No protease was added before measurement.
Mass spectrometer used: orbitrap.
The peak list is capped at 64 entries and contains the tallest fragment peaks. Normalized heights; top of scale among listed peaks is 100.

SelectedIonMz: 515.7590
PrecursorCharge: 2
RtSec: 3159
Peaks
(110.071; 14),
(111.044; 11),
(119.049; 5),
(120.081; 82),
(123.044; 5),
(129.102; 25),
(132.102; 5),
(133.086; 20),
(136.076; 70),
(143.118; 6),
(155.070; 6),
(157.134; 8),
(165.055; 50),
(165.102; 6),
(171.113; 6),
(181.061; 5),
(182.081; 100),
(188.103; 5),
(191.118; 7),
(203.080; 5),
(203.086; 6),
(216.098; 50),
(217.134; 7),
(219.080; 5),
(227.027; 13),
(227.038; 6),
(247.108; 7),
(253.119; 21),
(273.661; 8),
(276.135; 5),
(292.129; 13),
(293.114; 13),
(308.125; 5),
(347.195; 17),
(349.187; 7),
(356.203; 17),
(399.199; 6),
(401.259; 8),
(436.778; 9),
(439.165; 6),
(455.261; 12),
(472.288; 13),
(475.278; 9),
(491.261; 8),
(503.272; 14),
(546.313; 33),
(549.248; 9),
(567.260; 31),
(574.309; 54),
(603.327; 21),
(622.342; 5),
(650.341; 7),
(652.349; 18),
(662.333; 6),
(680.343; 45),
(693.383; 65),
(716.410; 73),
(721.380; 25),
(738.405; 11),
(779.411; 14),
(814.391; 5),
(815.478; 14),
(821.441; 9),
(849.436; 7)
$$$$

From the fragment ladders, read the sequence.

The precursor at m/z 515.7590, charge 2+, has a neutral mass of 1029.503 Da.

The b ions, taken from the N-terminus, build up from a proton (1.007):
b? 356.203: +355.196 = a gap (residues unknown)
b? 503.272: +147.069 = F
b? 574.309: +71.037 = A
b? 721.380: +147.071 = F
b? 849.436: +128.056 = Q
Final b -> MH+ less water: 163.06 = Y

Reading, N- to C-terminus: <355.196>FAFQY (unresolved stretches are given as masses).

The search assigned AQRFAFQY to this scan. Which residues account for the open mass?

The gap of 355.196 is AQR, calculated 355.197.
Calculated mass 1029.503 Da; observed 1029.503 Da.

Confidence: high, 99%
Fragment matches: [(182.081, "y1"), (356.203, "b3"), (503.272, "b4"), (574.309, "b5"), (721.380, "b6"), (849.436, "b7"), (292.129, "y2-H2O"), (293.114, "y2-NH3"), (814.391, "y6-NH3"), (475.278, "a4"), (546.313, "a5"), (693.383, "a6"), (821.441, "a7"), (120.081, "imm. F"), (136.076, "imm. Y")]